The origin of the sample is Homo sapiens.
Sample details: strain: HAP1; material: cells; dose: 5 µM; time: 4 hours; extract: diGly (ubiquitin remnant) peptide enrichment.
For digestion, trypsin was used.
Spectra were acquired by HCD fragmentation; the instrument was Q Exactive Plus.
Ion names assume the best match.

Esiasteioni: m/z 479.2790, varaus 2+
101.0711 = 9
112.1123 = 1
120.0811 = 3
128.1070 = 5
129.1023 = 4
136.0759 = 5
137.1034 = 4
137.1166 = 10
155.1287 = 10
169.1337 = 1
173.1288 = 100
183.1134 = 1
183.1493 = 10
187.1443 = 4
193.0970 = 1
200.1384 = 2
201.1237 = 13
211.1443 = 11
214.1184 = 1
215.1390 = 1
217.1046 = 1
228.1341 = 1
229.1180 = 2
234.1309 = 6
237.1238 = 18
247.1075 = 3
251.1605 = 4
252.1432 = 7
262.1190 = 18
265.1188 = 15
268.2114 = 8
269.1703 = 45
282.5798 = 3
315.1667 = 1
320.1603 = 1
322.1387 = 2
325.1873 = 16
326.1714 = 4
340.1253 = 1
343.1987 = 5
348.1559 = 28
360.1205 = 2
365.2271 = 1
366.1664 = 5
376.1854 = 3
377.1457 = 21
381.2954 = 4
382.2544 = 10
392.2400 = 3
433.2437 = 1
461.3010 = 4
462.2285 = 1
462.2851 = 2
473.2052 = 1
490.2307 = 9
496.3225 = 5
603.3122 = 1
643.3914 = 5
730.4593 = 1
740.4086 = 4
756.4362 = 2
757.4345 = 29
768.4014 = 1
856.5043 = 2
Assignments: {"155.1287": "y1", "268.2114": "y2", "381.2954": "y3", "496.3225": "y4", "643.3914": "y5", "757.4345": "y6", "856.5043": "y7", "201.1237": "b2", "315.1667": "b3", "137.1166": "y1-H2O", "740.4086": "y6-NH3", "183.1134": "b2-H2O", "173.1288": "a2", "376.1854": "internal-FDI", "377.1457": "internal-NFD", "490.2307": "internal-NFDI", "120.0811": "Imm-F"}
Call: TVNFDIIK[Label:13C(6)15N(2)] - 0.99
PTMs: a heavy SILAC label on K8
Chemical formula: C38[13C]6H72N8[15N]2O13
Theoretical neutral mass: 956.5422 Da
Error: +1.3 ppm
Share of listed intensity explained: 45%
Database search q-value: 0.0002
Protein's organism: Homo sapiens
Neutral mass: 956.543 Da
Residues whose order the peaks leave open: none